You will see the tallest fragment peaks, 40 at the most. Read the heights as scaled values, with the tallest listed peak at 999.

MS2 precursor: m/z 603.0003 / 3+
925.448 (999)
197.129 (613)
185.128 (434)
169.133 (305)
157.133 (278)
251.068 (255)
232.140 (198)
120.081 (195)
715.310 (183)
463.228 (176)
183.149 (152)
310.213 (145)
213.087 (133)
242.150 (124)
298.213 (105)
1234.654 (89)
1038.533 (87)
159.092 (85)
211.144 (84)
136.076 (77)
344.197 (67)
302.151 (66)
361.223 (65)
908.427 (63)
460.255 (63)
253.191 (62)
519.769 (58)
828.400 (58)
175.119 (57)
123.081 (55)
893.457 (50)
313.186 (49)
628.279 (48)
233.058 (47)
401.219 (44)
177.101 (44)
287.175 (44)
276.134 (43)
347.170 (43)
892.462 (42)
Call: LALAGFPVIPISGSHDGR
Est. probability: 0.99
PTMs: none | Molecular formula: C82H131N23O23 | Mass error: +0.1 ppm | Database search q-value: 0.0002 | From protein: Uncharacterized protein (PTSG_09052, F2UM27) | Residues: 707-724
Peak labels:
925.448 (999) <y9>
197.129 (613) <PV internal>
185.128 (434) <b2>
169.133 (305) <PV-CO internal>
157.133 (278) <a2>
251.068 (255) <?>
232.140 (198) <y2>
120.081 (195) <imm. F>
715.310 (183) <y7>
463.228 (176) <y9^2>
183.149 (152) <IP-CO internal>
310.213 (145) <PVI internal>
213.087 (133) <?>
242.150 (124) <LAG internal>
298.213 (105) <b3>
1234.654 (89) <y12>
1038.533 (87) <y10>
159.092 (85) <?>
211.144 (84) <IP internal>
136.076 (77) <?>
344.197 (67) <FPV internal>
302.151 (66) <GFP internal>
361.223 (65) <?>
908.427 (63) <y9-NH3>
460.255 (63) <?>
253.191 (62) <?>
519.769 (58) <y10^2>
828.400 (58) <y8>
175.119 (57) <y1>
123.081 (55) <?>
893.457 (50) <?>
313.186 (49) <ALAG internal>
628.279 (48) <y6>
233.058 (47) <?>
401.219 (44) <GFPV internal>
177.101 (44) <?>
287.175 (44) <?>
276.134 (43) <AGF internal>
347.170 (43) <y3>
892.462 (42) <?>

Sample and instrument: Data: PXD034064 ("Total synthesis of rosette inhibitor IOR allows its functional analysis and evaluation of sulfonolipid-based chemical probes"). Photoaffinity probe (7.5 µM) labelling with UV crosslinking, then click chemistry to biotin-TAMRA. Streptavidin enrichment with on-bead trypsin/Lys-C digestion, or in-gel digestion. Nano-LC on a 50 cm C18 column, DDA on Q Exactive Plus/HF. For digestion, trypsin was used.